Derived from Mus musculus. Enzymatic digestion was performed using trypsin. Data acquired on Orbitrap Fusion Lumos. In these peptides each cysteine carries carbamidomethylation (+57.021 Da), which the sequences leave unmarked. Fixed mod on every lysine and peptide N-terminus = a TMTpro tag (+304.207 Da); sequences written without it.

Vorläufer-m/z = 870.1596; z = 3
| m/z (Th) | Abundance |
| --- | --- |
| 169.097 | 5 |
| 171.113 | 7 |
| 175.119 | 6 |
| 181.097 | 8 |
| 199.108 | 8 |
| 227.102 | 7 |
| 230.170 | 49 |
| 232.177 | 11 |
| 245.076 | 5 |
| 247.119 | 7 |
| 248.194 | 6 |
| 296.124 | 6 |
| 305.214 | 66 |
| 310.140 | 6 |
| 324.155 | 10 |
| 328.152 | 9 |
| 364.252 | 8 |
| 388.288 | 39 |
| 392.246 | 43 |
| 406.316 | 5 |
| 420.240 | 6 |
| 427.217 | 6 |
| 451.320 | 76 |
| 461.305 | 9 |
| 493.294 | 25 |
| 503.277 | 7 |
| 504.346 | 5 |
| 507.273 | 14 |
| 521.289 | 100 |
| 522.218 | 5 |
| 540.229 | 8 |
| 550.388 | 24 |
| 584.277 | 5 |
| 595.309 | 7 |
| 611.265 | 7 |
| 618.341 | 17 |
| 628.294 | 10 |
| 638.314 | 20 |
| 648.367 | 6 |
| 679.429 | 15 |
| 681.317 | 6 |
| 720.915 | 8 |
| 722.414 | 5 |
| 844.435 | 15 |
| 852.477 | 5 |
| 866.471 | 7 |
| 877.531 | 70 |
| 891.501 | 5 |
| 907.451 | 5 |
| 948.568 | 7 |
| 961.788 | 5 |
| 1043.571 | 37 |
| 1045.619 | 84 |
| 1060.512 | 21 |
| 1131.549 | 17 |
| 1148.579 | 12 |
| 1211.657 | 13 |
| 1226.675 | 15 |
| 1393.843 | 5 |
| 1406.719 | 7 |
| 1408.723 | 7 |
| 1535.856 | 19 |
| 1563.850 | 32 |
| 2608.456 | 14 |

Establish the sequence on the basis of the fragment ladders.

The precursor, m/z 870.1596 with charge state 3+, has neutral mass 2607.457 Da.

Series: y; read from: C-terminus; start: water plus a proton (19.018):
y1 451.320: +432.302 = K(+304.21)
y2 550.388: +99.068 = V
y3 679.429: +129.041 = E
y5 877.531: +198.102 = a gap consistent with P + T
y6 948.568: +71.037 = A
y7 1045.619: +97.051 = P
Mass difference, last y ion to MH+: 1562.85 = a stretch of undetermined residues

In the b series, reading runs from the N-terminus and begins at a proton (1.007):
b1 392.246: +391.239 = S with the terminal +304.21
b2 521.289: +129.043 = E
b3 618.341: +97.052 = P
b5 844.435: +226.094 = a gap consistent with E + P
b7 1060.512: +216.077 = a gap consistent with D + T, or E + S
b8 1131.549: +71.037 = A
b9 1563.850: +432.301 = K(+304.21)

What the steps support is SEP<gap 226.094><gap 216.077>AKPA<gap 198.102>EVK; they leave the rest open.

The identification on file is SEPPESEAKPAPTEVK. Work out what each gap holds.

226.094: PE, 226.095 by calculation
216.077: SE, 216.075 by calculation
198.102: PT, 198.100 by calculation
Peptide mass: 2607.458 Da (calculated).

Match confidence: 99%
Peaks accounted for: y1 (451.320) | y2 (550.388) | y3 (679.429) | y5 (877.531) | y6 (948.568) | y7 (1045.619) | b1 (392.246) | b2 (521.289) | b3 (618.341) | b5 (844.435) | b7 (1060.512) | b8 (1131.549) | b9 (1563.850) | b11^2+ (866.471) | b2-H2O (503.277) | a1 (364.252) | a2 (493.294) | a9 (1535.856) | p (2608.456) | PA internal (169.097) | PT-CO internal (171.113) | PT-H2O internal (181.097) | PT internal (199.108) | EP internal (227.102) | PTE-H2O internal (310.140) | EPP internal (324.155) | PTE internal (328.152) | PTEV internal (427.217) | AK internal (504.346) | PPESE internal (540.229) | PAPTEV internal (595.309) | PPESEA internal (611.265) | intact tag (305.214)